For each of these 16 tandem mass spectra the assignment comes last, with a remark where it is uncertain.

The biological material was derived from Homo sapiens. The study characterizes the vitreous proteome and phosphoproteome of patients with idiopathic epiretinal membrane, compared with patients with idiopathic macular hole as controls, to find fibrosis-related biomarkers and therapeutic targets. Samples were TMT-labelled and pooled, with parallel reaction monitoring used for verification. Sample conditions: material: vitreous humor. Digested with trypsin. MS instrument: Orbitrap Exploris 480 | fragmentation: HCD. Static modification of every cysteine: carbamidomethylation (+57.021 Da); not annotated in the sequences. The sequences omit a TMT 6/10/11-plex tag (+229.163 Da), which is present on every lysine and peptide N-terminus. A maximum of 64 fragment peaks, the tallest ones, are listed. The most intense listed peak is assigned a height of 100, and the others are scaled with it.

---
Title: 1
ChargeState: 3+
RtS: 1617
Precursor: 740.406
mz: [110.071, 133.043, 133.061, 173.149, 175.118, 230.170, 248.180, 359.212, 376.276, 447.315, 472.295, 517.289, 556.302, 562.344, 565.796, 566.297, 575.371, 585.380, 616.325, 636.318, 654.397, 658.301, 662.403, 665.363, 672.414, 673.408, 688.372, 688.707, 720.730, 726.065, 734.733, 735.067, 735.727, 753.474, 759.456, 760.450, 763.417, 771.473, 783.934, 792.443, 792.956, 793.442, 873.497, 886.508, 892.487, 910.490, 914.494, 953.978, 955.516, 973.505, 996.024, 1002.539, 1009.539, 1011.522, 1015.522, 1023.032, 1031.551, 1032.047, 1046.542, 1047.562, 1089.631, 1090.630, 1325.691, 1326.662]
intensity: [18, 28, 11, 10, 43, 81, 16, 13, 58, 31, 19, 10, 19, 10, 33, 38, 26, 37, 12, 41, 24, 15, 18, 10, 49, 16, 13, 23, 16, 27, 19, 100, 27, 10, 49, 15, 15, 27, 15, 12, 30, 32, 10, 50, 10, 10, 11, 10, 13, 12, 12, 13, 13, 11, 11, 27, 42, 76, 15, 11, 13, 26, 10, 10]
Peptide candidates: unassigned

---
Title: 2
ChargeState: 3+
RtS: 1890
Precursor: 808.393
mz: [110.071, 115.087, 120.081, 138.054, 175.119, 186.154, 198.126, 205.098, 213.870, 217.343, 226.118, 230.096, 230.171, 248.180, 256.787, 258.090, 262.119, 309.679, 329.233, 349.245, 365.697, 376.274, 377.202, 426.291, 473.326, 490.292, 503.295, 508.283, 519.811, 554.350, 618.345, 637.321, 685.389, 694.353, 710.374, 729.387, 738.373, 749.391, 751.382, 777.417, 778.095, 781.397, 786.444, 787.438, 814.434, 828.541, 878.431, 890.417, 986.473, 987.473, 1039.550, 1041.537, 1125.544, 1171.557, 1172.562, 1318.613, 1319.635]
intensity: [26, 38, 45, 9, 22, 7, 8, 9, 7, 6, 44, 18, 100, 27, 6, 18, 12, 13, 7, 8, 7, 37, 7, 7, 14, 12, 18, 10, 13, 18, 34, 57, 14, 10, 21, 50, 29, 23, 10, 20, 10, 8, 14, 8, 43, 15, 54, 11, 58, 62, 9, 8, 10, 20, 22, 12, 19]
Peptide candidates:
1. M[+15.9949]IQMEPQFGGAPCPETVQR selected as M+2	very high
Peak identities:
175.12 y1
503.30 y4
729.39 y6
986.47 y8
1171.56 y11
1318.61 y12
377.20 b1
490.29 b2
618.35 b3
749.39 b4
878.43 b5
426.29 b2-64
554.35 b3-64
685.39 b4-64
814.43 b5-64
1039.55 b7-64
226.12 int(GAP)
262.12 int(FGG)
120.08 imm(F)
230.17 cleaved tag
987.47 y8 M+1
1172.56 y11 M+1

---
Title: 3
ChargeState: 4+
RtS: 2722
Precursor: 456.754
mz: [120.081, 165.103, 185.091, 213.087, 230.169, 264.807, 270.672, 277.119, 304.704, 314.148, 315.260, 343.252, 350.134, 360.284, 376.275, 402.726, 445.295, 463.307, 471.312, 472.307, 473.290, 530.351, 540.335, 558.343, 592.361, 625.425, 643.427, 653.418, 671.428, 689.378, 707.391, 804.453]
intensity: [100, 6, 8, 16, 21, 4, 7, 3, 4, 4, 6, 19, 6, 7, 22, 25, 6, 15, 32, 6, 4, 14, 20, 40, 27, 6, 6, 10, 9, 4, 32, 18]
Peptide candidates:
1. LQSLFDSPDFS[-18.0106]K	low
2. LQSLFDSPD[-18.0106]FSK	very low
The peaks do not settle the modification site.
Peak identities for the first candidate:
376.28 y1
445.30 y2
592.36 y3
707.39 y4
402.73 y5(2+)
343.25 b1
471.31 b2
558.34 b3
671.43 b4
689.38 y4-18
540.34 b3-18
653.42 b4-18
315.26 a1
530.35 a3
185.09 int(SP)
213.09 int(PD)
350.13 int(FDS)
120.08 imm(F)
230.17 cleaved tag

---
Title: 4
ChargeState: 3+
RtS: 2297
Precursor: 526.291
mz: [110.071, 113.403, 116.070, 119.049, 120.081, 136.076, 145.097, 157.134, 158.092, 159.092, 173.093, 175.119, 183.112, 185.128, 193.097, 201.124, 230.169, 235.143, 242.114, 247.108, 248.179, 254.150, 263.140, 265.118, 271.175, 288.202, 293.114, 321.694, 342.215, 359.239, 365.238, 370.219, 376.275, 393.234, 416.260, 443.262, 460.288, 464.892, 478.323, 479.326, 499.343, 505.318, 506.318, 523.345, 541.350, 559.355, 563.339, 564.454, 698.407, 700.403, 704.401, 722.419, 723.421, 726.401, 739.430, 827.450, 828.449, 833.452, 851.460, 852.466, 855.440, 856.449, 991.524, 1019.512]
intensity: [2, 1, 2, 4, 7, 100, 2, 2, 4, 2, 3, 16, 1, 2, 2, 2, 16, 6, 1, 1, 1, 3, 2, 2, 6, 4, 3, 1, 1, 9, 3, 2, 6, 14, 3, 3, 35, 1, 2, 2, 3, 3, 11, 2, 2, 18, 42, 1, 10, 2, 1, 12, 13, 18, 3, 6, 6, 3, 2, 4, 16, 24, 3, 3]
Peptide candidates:
1. YLGYEYVTAIR	very high
Peak identities:
175.12 y1
288.20 y2
359.24 y3
460.29 y4
559.36 y5
722.42 y6
851.46 y7
393.23 b1
506.32 b2
563.34 b3
726.40 b4
855.44 b5
158.09 y1-17
271.18 y2-17
342.22 y3-17
443.26 y4-17
541.35 y5-18
704.40 y6-18
833.45 y7-18
365.24 a1
478.32 a2
698.41 a4
827.45 a5
145.10 int(TA-28)
157.13 int(AI-28)
173.09 int(TA)
183.11 int(VT-18)
185.13 int(AI)
201.12 int(VT)
235.14 int(YV-28)
263.14 int(YV)
265.12 int(YE-28)
293.11 int(YE)
136.08 imm(Y)
230.17 cleaved tag
828.45 a5 M+1

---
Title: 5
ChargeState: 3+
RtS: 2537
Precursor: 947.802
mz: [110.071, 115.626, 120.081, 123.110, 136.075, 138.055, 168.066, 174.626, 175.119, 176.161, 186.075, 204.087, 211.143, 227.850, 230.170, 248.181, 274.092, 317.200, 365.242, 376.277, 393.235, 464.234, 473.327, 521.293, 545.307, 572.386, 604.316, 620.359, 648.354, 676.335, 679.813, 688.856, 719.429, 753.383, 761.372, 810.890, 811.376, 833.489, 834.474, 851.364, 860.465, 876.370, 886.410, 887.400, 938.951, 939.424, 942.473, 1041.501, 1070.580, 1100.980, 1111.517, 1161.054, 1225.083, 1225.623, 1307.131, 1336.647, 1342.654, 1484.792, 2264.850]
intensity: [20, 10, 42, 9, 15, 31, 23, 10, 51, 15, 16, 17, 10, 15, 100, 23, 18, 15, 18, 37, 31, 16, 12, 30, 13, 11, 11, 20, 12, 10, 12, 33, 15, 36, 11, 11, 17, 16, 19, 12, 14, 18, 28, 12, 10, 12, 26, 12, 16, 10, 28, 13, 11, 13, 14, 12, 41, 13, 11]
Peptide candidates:
1. YQVVNICDDEGLNPIVSEEQIR with a sodium ion in place of a proton (+21.982 Da) (unlocalised)	low
Peak identities:
175.12 y1
545.31 y4
761.37 y6
1070.58 y9
753.38 y13(2+)
810.89 y14(2+)
1111.52 y19(2+)
1161.05 y20(2+)
1225.08 y21(2+)
393.24 b1
521.29 b2
620.36 b3
719.43 b4
1336.65 b9
939.42 y16-18(2+)
365.24 a1
136.08 imm(Y)
230.17 cleaved tag

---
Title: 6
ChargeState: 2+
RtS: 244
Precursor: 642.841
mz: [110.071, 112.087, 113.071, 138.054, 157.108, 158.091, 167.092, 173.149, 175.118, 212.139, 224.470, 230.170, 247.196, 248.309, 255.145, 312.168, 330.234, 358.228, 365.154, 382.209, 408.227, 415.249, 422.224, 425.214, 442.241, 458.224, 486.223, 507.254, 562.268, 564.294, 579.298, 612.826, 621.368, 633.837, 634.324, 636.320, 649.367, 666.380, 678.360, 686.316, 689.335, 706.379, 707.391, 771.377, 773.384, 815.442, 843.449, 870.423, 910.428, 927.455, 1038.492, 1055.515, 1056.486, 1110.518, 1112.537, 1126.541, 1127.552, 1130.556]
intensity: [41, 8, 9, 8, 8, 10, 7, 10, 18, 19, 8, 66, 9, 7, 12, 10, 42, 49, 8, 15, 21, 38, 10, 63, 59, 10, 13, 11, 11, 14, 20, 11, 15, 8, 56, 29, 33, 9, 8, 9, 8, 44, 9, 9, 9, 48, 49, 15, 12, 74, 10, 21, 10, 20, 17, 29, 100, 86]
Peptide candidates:
1. QGPHGHP[+15.9949]GPR	moderate
Peak identities:
175.12 y1
442.24 y4
579.30 y5
636.32 y6
773.38 y7
870.42 y8
927.46 y9
358.23 b1
415.25 b2
649.37 b4
706.38 b5
843.45 b6
422.22 b6(2+)
507.25 b8(2+)
157.11 y1-18
158.09 y1-17
255.15 y2-17
312.17 y3-17
425.21 y4-17
562.27 y5-17
910.43 y9-17
330.23 a1
621.37 a4
815.44 a6
633.84 prec-18(2+)
634.32 prec-17(2+)
365.15 int(GHP[+15.9949]G)
110.07 imm(H)
112.09 imm(R-17)
230.17 cleaved tag

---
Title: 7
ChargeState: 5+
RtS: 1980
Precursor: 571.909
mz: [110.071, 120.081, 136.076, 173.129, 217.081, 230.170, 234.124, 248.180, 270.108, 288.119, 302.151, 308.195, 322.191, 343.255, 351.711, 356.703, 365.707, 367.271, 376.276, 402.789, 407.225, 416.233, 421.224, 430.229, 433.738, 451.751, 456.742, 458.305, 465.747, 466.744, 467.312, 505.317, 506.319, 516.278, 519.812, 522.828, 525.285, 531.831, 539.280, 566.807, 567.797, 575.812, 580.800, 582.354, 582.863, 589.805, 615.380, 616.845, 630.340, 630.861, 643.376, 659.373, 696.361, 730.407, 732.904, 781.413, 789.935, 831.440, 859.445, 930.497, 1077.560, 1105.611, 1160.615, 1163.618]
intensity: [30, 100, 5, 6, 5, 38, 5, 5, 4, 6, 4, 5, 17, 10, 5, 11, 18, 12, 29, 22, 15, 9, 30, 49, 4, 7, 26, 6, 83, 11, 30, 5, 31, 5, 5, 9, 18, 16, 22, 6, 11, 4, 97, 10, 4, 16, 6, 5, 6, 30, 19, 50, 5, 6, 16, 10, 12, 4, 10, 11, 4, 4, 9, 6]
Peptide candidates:
1. LYHSEAFTVNFGD[-18.0106]TEEAKK	moderate
2. LYHSEAFTVNFGDT[-18.0106]EEAKK	very low
The peaks do not settle the modification site.
Peak identities for the first candidate:
376.28 y1
367.27 y2(2+)
402.79 y3(2+)
467.31 y4(2+)
531.83 y5(2+)
582.35 y6(2+)
630.86 y7(2+)
659.37 y8(2+)
732.90 y9(2+)
789.94 y10(2+)
343.26 b1
506.32 b2
643.38 b3
322.19 b3(2+)
730.41 b4
365.71 b4(2+)
859.45 b5
430.23 b5(2+)
930.50 b6
465.75 b6(2+)
1077.56 b7
539.28 b7(2+)
589.81 b8(2+)
696.36 b10(2+)
458.31 y4-18(2+)
522.83 y5-18(2+)
781.41 y10-17(2+)
356.70 b4-18(2+)
421.22 b5-18(2+)
456.74 b6-18(2+)
580.80 b8-18(2+)
630.34 b9-18(2+)
615.38 a3
217.08 int(SE)
270.11 int(SEA-18)
288.12 int(SEA)
110.07 imm(H)
120.08 imm(F)
136.08 imm(Y)
230.17 cleaved tag

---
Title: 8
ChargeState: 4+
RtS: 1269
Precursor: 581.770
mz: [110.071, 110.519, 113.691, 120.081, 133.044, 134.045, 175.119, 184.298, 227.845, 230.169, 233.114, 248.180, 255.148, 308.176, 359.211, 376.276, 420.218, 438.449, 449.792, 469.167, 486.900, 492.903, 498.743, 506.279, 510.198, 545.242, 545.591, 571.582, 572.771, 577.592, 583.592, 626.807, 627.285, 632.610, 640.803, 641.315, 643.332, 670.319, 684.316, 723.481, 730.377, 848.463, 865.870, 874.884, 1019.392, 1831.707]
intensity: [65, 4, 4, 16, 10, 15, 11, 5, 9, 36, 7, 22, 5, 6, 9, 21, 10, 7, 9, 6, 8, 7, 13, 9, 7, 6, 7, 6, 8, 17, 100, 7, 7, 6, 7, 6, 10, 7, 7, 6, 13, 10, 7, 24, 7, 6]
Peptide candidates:
1. EFHSHEFHSHEDMLVVD	very high
Peak identities:
134.05 y1
233.11 y2
359.21 b1
506.28 b2
643.33 b3
730.38 b4
498.74 b6(2+)
640.80 b8(2+)
684.32 b9(2+)
545.24 b11(3+)
874.88 b12(2+)
583.59 b12(3+)
865.87 b12-18(2+)
469.17 int(SHED)
110.07 imm(H)
120.08 imm(F)
230.17 cleaved tag

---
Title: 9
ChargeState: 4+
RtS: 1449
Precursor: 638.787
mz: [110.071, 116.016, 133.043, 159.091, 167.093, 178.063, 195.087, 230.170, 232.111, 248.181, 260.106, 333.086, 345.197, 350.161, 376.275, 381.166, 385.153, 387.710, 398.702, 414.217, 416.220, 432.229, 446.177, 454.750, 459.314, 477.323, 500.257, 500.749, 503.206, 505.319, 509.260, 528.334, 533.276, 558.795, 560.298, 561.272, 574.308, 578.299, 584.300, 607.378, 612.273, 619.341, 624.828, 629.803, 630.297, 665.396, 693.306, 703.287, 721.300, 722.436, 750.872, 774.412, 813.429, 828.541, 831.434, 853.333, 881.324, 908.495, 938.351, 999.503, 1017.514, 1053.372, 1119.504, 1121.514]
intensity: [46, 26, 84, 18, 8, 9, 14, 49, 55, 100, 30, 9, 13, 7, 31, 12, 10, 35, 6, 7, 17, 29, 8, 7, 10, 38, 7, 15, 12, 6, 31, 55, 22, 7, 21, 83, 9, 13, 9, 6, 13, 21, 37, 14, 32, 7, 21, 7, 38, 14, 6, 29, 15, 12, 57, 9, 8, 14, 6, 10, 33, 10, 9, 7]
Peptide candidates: no confident match

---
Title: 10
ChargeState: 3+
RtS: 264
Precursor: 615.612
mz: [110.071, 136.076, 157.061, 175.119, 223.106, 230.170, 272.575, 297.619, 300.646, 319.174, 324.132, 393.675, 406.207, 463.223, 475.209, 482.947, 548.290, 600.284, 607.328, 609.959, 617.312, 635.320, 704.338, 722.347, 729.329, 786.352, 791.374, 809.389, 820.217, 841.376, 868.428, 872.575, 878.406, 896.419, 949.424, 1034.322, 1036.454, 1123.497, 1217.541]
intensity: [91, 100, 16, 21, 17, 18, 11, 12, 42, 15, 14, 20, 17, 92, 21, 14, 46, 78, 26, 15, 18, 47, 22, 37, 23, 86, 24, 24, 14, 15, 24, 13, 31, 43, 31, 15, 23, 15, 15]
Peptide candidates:
1. SSSGSSSSYGQ[+0.9840]HGSGSR	very high
Peak identities:
175.12 y1
319.17 y3
406.21 y4
463.22 y5
600.28 y6
300.65 y6(2+)
729.33 y7
786.35 y8
393.68 y8(2+)
949.42 y9
475.21 y9(2+)
1036.45 y10
1123.50 y11
548.29 b4
635.32 b5
722.35 b6
809.39 b7
896.42 b8
617.31 b5-18
704.34 b6-18
791.37 b7-18
878.41 b8-18
607.33 a5
868.43 a8
324.13 int(GQ[+0.9840]H)
110.07 imm(H)
136.08 imm(Y)
230.17 cleaved tag

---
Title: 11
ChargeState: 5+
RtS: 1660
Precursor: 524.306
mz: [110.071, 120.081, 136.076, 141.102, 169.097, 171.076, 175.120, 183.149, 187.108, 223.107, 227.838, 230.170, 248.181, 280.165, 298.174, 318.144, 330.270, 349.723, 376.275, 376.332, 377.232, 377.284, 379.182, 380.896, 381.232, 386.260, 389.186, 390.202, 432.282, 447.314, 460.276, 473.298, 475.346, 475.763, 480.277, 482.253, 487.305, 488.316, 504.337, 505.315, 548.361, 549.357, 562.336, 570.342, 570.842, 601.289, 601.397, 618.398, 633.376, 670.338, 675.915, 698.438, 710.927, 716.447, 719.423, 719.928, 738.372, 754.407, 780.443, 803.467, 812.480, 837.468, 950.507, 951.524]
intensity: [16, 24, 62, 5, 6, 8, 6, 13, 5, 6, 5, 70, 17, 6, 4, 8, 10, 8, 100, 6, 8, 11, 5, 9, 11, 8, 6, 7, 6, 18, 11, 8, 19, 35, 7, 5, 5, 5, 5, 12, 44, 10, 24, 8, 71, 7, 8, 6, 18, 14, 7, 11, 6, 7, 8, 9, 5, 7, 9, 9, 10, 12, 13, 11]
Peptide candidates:
1. HDTSLKPISVSYNPATAK selected as M+1	very high
Peak identities:
376.28 y1
447.31 y2
548.36 y3
716.45 y5
482.25 b2
670.34 b4
570.84 b6(2+)
380.90 b6(3+)
675.92 b8(2+)
719.42 b9(2+)
812.48 b11(2+)
601.40 y4-18
698.44 y5-18
349.72 y5-18(2+)
562.34 b6-17(2+)
710.93 b9-17(2+)
803.47 b11-18(2+)
141.10 int(PA-28)
169.10 int(PA)
187.11 int(SV)
280.17 int(PIS-18)
298.17 int(PIS)
110.07 imm(H)
136.08 imm(Y)
230.17 cleaved tag
381.23 b6(3+) M+1
719.93 b9(2+) M+1

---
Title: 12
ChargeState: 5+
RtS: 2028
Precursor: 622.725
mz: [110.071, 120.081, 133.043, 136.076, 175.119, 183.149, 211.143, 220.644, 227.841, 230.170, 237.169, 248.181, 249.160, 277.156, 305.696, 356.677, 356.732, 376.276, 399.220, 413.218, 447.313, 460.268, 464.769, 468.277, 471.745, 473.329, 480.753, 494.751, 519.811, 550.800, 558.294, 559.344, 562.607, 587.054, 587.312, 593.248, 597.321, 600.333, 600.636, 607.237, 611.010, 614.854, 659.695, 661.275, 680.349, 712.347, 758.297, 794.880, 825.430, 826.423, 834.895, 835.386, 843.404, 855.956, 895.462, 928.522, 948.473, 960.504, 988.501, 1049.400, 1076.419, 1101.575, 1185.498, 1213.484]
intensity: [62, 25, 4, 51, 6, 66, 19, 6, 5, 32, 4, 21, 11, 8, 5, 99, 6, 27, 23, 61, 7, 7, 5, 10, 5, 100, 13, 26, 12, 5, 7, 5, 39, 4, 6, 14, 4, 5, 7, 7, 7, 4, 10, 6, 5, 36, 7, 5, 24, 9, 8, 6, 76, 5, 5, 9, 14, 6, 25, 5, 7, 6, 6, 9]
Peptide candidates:
1. THEDLYIIPIPNCDRN[+0.9840]GNFHPK	high
Peak identities:
376.28 y1
473.33 y2
237.17 y2(2+)
305.70 y3(2+)
928.52 y6
464.77 y6(2+)
600.33 y8(2+)
794.88 y11(2+)
843.40 y12(2+)
562.61 y12(3+)
948.47 y14(2+)
468.28 b2
597.32 b3
712.35 b4
356.68 b4(2+)
825.43 b5
413.22 b5(2+)
988.50 b6
494.75 b6(2+)
1101.58 b7
834.90 y12-17(2+)
960.50 a6
183.15 int(IP-28)
211.14 int(IP)
249.16 int(LY-28)
277.16 int(LY)
110.07 imm(H)
120.08 imm(F)
133.04 imm(C(cam))
136.08 imm(Y)
230.17 cleaved tag

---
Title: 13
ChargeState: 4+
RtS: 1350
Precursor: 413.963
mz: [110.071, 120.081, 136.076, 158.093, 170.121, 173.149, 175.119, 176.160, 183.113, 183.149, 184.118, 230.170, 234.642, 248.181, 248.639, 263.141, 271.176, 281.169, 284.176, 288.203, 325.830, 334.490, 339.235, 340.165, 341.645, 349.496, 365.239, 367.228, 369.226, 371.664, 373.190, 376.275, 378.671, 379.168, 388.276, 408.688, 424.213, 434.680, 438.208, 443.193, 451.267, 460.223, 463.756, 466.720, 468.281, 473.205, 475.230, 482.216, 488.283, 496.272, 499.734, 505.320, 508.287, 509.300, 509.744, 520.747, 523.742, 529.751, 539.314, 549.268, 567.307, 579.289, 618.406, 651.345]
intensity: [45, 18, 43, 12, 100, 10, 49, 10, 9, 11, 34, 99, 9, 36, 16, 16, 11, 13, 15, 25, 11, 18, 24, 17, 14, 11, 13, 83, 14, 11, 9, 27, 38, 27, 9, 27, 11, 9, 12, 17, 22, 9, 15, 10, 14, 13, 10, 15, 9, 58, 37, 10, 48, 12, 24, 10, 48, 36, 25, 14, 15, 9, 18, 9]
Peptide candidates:
1. HEVLEGNVGYLR + a calcium ion in place of two protons (+37.947 Da) (site open)	high
Peak identities:
175.12 y1
288.20 y2
451.27 y3
508.29 y4
473.21 y8(2+)
529.75 y9(2+)
579.29 y10(2+)
367.23 b1
184.12 b1(2+)
496.27 b2
248.64 b2(2+)
438.21 b5(2+)
466.72 b6(2+)
523.74 b7(2+)
158.09 y1-17
271.18 y2-17
520.75 y9-18(2+)
339.24 a1
468.28 a2
110.07 imm(H)
136.08 imm(Y)
230.17 cleaved tag

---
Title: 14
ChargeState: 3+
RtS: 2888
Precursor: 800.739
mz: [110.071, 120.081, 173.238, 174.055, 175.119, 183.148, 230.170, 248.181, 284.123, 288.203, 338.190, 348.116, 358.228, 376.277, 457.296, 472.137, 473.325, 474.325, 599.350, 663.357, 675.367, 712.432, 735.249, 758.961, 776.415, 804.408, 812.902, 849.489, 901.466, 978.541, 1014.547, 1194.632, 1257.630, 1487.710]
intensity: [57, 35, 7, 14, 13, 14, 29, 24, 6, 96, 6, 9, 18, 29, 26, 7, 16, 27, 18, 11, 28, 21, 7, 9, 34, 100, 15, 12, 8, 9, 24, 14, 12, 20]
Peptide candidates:
1. QVW[+31.9898]EPLQDTEHLIM[+15.9949]DLR	high
Peak identities:
175.12 y1
288.20 y2
663.36 y5
358.23 b1
457.30 b2
675.37 b3
804.41 b4
901.47 b5
1014.55 b6
1257.63 b8
1487.71 b10
812.90 b11(2+)
599.35 y5-64
712.43 y6-64
849.49 y7-64
978.54 y8-64
776.42 a4
348.12 int(W[+31.9898]E)
110.07 imm(H)
230.17 cleaved tag

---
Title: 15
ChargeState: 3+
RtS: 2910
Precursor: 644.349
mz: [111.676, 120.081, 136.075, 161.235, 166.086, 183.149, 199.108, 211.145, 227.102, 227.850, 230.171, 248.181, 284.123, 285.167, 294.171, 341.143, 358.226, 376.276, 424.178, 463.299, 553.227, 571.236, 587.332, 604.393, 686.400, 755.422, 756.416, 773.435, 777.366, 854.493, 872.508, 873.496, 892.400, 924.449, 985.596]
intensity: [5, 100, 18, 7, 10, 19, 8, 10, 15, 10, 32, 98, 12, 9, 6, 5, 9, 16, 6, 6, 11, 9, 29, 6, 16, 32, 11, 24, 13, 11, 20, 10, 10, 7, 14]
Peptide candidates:
1. QTQVSVLPEGGETPLF	high
Peak identities:
166.09 y1
358.23 b1
587.33 b3
686.40 b4
773.44 b5
872.51 b6
985.60 b7
755.42 b5-18
756.42 b5-17
854.49 b6-18
183.15 int(LP-28)
199.11 int(TP)
211.15 int(LP)
227.10 int(PE)
284.12 int(PEG)
341.14 int(PEGG)
571.24 int(PEGGET)
120.08 imm(F)
230.17 cleaved tag

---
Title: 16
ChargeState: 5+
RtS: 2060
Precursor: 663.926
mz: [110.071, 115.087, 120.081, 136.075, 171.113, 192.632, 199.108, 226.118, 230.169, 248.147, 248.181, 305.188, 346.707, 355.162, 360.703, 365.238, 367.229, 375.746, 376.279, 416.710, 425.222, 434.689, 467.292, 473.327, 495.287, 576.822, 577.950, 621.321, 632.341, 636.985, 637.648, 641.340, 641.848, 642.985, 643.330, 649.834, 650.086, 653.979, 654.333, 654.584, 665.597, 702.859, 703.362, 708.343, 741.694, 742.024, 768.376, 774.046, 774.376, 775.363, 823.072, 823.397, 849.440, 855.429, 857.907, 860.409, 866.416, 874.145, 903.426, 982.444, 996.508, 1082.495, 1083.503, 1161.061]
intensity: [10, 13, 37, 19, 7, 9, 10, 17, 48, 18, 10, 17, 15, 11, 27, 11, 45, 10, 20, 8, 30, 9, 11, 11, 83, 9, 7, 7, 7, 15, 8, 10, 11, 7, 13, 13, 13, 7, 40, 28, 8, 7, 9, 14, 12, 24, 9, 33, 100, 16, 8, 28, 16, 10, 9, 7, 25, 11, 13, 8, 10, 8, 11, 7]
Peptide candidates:
1. HQPQEFPTYVEPTNDEICEAFRK, carrying a sodium ion in place of a proton (+21.982 Da) at an undetermined site	high
Peak identities:
376.28 y1
375.75 y4(2+)
576.82 y7(2+)
641.34 y8(2+)
741.69 y16(3+)
774.05 y17(3+)
823.07 y18(3+)
367.23 b1
495.29 b2
248.15 b2(2+)
360.70 b4(2+)
849.44 b5
425.22 b5(2+)
996.51 b6
903.43 b13(2+)
1082.50 b16(2+)
632.34 y8-18(2+)
703.36 b4-17
416.71 b5-17(2+)
467.29 a2
171.11 int(PT-28)
199.11 int(PT)
226.12 int(QP)
355.16 int(PQE)
110.07 imm(H)
120.08 imm(F)
136.08 imm(Y)
230.17 cleaved tag
742.02 y16(3+) M+1